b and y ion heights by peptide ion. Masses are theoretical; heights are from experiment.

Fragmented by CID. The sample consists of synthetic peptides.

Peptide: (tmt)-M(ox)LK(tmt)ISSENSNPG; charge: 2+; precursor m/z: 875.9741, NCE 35
632.373 54 = b7++
689.394 54 = b8++
704.285 18 = y7
732.910 125 = b9++
789.932 999 = b10++
791.317 178 = y8
838.458 54 = b11++
847.548 36 = b3
960.632 18 = b4
1578.856 18 = b10

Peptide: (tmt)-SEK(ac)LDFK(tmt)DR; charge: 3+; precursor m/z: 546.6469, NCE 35
175.119 130 = y1
308.679 10 = b3++
317.202 10 = b1
397.740 999 = y4++
446.245 90 = b2
455.253 30 = y5++
511.795 10 = y6++
596.848 120 = y7++
616.350 80 = b3
661.369 30 = y8++
674.897 70 = b7++
729.434 40 = b4
732.411 839 = b8++
794.472 20 = y4
844.461 519 = b5

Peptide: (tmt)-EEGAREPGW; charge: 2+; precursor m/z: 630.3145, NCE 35
205.097 70 = y1
262.119 170 = y2
358.180 20 = y6++
359.171 659 = y3
386.690 679 = y7++
451.212 999 = y8++
488.214 460 = y4
499.759 70 = b7++
528.270 320 = b8++
545.277 120 = b3
616.314 220 = b4
644.315 40 = y5
715.352 70 = y6
772.415 699 = b5
901.458 470 = b6
1055.532 10 = b8

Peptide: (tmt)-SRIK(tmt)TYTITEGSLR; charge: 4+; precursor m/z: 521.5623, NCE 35
175.119 240 = y1
188.121 10 = y3++
237.155 50 = b2++
288.203 50 = y2
293.697 10 = b3++
315.220 30 = b4+++
331.677 60 = y6++
348.903 100 = b5+++
375.235 100 = y3
388.219 70 = y7++
403.257 90 = b6+++
432.257 999 = y4
436.940 669 = b7+++
472.326 150 = b4++
473.303 60 = b2
474.634 579 = b8+++
508.317 779 = b9+++
537.649 40 = y12+++
551.331 959 = b10+++
561.299 609 = y5
570.798 599 = y10++
586.387 50 = b3
589.682 180 = y13+++
599.349 719 = b12+++
604.382 150 = b6++
637.043 420 = b13+++
654.906 500 = b7++
662.347 959 = y6
711.448 350 = b8++
749.427 70 = y11++
761.971 120 = b9++
775.431 170 = y7
805.969 50 = y12++
826.493 70 = b10++
855.004 190 = b11++
876.479 110 = y8
884.020 110 = y13++
898.520 100 = b12++
1039.542 30 = y9

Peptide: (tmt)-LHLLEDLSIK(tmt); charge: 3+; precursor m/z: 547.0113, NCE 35
297.202 60 = b3++
353.744 60 = b4++
376.276 709 = y1
418.266 230 = b5++
467.276 30 = y6++
475.779 889 = b6++
480.313 60 = b2
489.360 440 = y2
523.818 20 = y7++
532.321 480 = b7++
575.837 370 = b8++
576.392 999 = y3
593.397 70 = b3
632.379 60 = b9++
689.476 100 = y4
706.481 60 = b4
804.503 80 = y5
835.524 30 = b5
933.545 40 = y6
950.551 40 = b6

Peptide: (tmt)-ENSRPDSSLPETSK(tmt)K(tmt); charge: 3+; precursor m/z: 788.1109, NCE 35
358.698 52 = b4++
359.213 78 = b1
367.270 13 = y2++
376.276 143 = y1
407.224 13 = b5++
410.786 39 = y3++
461.310 298 = y4++
464.738 726 = b6++
473.256 52 = b2
508.254 39 = b7++
525.832 26 = y5++
551.770 65 = b8++
560.288 52 = b3
574.358 571 = y6++
608.312 208 = b9++
630.900 117 = y7++
656.838 104 = b10++
674.416 156 = y8++
716.389 182 = b4
717.932 973 = y9++
721.360 195 = b11++
733.534 104 = y2
771.883 246 = b12++
775.445 91 = y10++
813.442 26 = b5
815.400 52 = b13++
820.566 65 = y3
823.972 246 = y11++
902.022 26 = y12++
921.613 182 = y4
928.469 584 = b6
945.538 52 = y13++
994.028 78 = b14++
1002.560 182 = y14++
1015.501 26 = b7
1050.656 52 = y5
1102.533 999 = b8
1147.709 260 = y6
1215.617 117 = b9
1260.793 39 = y7
1347.825 26 = y8
1434.857 195 = y9
1441.712 65 = b11
1646.937 26 = y11

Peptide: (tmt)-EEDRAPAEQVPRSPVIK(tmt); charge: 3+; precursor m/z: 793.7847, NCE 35
343.244 15 = y4++
359.213 106 = b1
376.276 288 = y1
380.195 15 = b4++
488.255 121 = b2
489.360 136 = y2
513.337 182 = y7++
562.871 45 = y8++
564.280 106 = b8++
588.428 61 = y3
603.282 651 = b3
626.901 999 = y9++
628.309 303 = b9++
677.844 257 = b10++
685.481 409 = y4
691.422 45 = y10++
726.370 61 = b11++
759.383 182 = b4
772.513 484 = y5
775.467 379 = y12++
804.421 151 = b12++
810.985 394 = y13++
830.421 76 = b5
847.937 45 = b13++
889.036 923 = y14++
896.463 45 = b14++
927.473 30 = b6
928.614 45 = y6
945.997 166 = b15++
998.510 45 = b7
1002.539 257 = b16++
1011.071 136 = y16++
1025.667 106 = y7
1127.553 379 = b8
1252.794 30 = y9
1255.612 30 = b9
1354.680 106 = b10
1549.926 15 = y12
1620.964 15 = y13

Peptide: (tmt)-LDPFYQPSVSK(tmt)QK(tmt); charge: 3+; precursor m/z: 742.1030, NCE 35
343.254 50 = b1
376.276 50 = y1
458.281 470 = b2
474.816 30 = y4++
504.334 30 = y2
524.350 10 = y5++
616.392 290 = y7++
680.422 40 = y8++
702.402 70 = b4
761.953 60 = y9++
835.488 20 = y10++
860.987 20 = b11++
861.592 50 = y3
865.466 40 = b5
884.014 999 = y11++
925.017 40 = b12++
941.527 80 = y12++
948.624 60 = y4
993.524 80 = b6
1047.693 10 = y5
1134.725 10 = y6
1231.777 120 = y7

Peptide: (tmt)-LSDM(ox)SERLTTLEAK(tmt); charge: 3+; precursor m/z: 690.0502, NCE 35
447.313 400 = y2
545.313 999 = b3
576.355 200 = y3
580.864 200 = y8++
762.419 599 = y11++
811.419 200 = b12++
863.448 200 = y13++

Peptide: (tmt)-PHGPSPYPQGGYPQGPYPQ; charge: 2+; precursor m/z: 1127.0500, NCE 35
407.193 10 = y3
464.282 70 = b2
504.245 20 = y4
521.303 20 = b3
561.267 80 = y5
652.833 20 = b11++
689.325 20 = y6
705.388 60 = b5
734.365 90 = b12++
782.891 20 = b13++
786.378 500 = y7
802.441 10 = b6
846.920 180 = b14++
875.431 150 = b15++
923.957 30 = b16++
949.441 60 = y8
965.504 370 = b7
1005.489 999 = b17++
1006.463 60 = y9
1054.015 260 = b18++
1062.557 60 = b8
1063.484 110 = y10
1190.616 130 = b9
1191.543 50 = y11
1247.637 80 = b10
1288.596 160 = y12
1304.658 70 = b11
1451.659 20 = y13
1467.722 999 = b12
1548.712 40 = y14
1564.775 20 = b13
1635.744 10 = y15
1692.833 180 = b14
1732.797 10 = y16
1749.855 90 = b15
1789.818 30 = y17

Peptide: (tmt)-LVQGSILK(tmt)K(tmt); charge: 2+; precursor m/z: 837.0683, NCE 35
343.254 529 = b1
376.276 470 = y1
442.323 492 = b2
480.355 37 = y4++
523.871 75 = y5++
552.381 142 = y6++
570.381 455 = b3
616.411 194 = y7++
627.403 186 = b4
649.434 477 = b8++
665.945 611 = y8++
714.435 395 = b5
733.534 529 = y2
827.519 999 = b6
846.618 365 = y3
940.603 336 = b7
959.702 171 = y4
1046.734 224 = y5
1103.755 745 = y6
1231.814 597 = y7
1297.861 358 = b8
1330.882 671 = y8

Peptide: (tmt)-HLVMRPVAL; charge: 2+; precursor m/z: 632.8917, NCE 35
203.139 10 = y2
355.715 20 = b4++
367.229 470 = b1
399.260 130 = y4
433.765 460 = b5++
449.781 10 = y8++
480.313 420 = b2
482.292 30 = b6++
531.826 200 = b7++
555.361 170 = y5
567.344 589 = b8++
579.382 440 = b3
686.402 390 = y6
710.422 220 = b4
785.470 609 = y7
866.523 180 = b5
898.554 999 = y8
1062.644 10 = b7
1133.682 10 = b8

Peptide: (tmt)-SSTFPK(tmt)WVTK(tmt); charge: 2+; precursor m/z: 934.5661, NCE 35
317.202 20 = b1
376.276 230 = y1
404.234 40 = b2
477.323 450 = y2
505.282 230 = b3
553.834 30 = b6++
560.368 10 = y5++
576.392 190 = y3
608.895 100 = y6++
646.874 80 = b7++
652.350 310 = b4
682.429 70 = y7++
696.408 80 = b8++
732.953 110 = y8++
746.932 150 = b9++
749.403 40 = b5
762.471 160 = y4
776.469 170 = y9++
1106.661 170 = b6
1216.782 999 = y6
1292.740 150 = b7
1363.850 180 = y7
1391.809 270 = b8
1464.898 80 = y8
1492.856 110 = b9
1551.930 80 = y9